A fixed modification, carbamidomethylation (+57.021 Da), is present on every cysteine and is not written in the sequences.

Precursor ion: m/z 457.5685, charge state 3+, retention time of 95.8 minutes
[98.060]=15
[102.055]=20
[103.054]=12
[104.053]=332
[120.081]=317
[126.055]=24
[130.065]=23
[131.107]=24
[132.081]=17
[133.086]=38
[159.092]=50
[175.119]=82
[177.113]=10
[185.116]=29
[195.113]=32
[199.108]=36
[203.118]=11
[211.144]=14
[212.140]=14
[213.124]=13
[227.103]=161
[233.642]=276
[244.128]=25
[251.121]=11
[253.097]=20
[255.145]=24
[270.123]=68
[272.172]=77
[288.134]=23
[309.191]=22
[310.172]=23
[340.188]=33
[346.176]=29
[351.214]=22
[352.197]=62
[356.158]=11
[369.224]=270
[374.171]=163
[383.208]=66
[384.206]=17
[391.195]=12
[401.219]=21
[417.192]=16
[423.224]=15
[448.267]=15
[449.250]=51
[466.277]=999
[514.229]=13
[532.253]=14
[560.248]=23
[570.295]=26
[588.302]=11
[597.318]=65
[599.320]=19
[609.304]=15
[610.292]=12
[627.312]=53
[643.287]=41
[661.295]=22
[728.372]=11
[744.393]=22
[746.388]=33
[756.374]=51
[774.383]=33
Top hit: WTLPEFMPPPR 99%
Mods: none | Molecular formula: C66H95N15O15S | Calculated monoisotopic mass: 1369.6853 Da | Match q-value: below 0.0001 | Neutral mass: 1369.684 Da | Residues the ladder does not order: W1-T2, P4-E5
Marked peaks: y1 at 175.119; y2 at 272.172; y3 at 369.224; y3 2+ at 185.116; y4 at 466.277; y4 2+ at 233.642; y5 at 597.318; y6 at 744.393; b2 at 288.134; b3 at 401.219; b5 at 627.312; b6 at 774.383; y2-NH3 at 255.145; y3-H2O at 351.214; y3-NH3 at 352.197; y4-H2O at 448.267; y4-NH3 at 449.250; b2-H2O at 270.123; b3-H2O at 383.208; b5-H2O at 609.304; b6-H2O at 756.374; a5 at 599.320; a6 at 746.388; int. PP at 195.113; int. PE-CO at 199.108; int. LP at 211.144; int. PE at 227.103; int. LPE at 340.188; int. PEF-H2O at 356.158; int. PEF at 374.171; imm E at 102.055; imm M at 104.053; imm F at 120.081; imm W at 159.092

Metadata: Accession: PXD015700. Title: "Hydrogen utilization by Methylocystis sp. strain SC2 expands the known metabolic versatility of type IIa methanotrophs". Organism of origin: Methylocystis hydrogenophila. Experimental condition: strain: SC2; material: cells. Cleavage enzyme: trypsin. For these measurements the instrument was Q Exactive.